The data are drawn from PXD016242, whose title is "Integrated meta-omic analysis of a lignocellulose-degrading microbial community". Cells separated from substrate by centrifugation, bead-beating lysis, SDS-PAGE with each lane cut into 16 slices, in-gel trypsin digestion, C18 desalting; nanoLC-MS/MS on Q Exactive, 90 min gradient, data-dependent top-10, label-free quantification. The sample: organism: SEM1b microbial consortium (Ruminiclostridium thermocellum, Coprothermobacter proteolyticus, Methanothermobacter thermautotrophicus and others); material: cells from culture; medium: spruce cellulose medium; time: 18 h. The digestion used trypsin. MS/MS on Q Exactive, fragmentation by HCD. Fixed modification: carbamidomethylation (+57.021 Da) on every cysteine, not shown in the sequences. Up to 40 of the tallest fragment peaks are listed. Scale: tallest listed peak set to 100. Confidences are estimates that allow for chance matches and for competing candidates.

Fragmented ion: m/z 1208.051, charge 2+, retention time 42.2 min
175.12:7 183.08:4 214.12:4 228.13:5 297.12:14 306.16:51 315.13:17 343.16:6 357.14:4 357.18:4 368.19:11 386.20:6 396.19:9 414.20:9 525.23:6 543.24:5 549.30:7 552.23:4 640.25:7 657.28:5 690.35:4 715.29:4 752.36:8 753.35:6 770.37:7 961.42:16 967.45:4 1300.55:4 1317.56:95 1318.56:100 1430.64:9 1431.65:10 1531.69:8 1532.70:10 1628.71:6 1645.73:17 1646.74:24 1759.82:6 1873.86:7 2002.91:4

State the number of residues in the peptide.
The peptide has 21 residues.

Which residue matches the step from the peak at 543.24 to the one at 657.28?
Observed 114.04, residue mass 114.04, matched to asparagine (N).

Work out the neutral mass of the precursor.
2414.087 Da, where the mass equals 2 times (m/z − 1.00728).

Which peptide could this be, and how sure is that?
EANVENINTIPGSDVFYMDMR (prob. 99%)

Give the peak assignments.
ion	m/z
y1	175.12
b2-H2O	183.08
NV internal	214.12
NI internal	228.13
b3-H2O	297.12
y2	306.16
b3	315.13
NVE internal	343.16
PGSD internal	357.14
ENI internal	357.18
a4	386.20
b4-H2O	396.19
b4	414.20
b5-H2O	525.23
b5	543.24
y4	552.23
b6-NH3	640.25
b6	657.28
y5	715.29
b7-H2O	752.36
b7-NH3	753.35
b7	770.37
y7	961.42
b9-H2O	967.45
y11	1317.56
y11 13C	1318.56
y12	1430.64
y12 13C	1431.65
y13	1531.69
y13 13C	1532.70
y14-NH3	1628.71
y14	1645.73
y14 13C	1646.74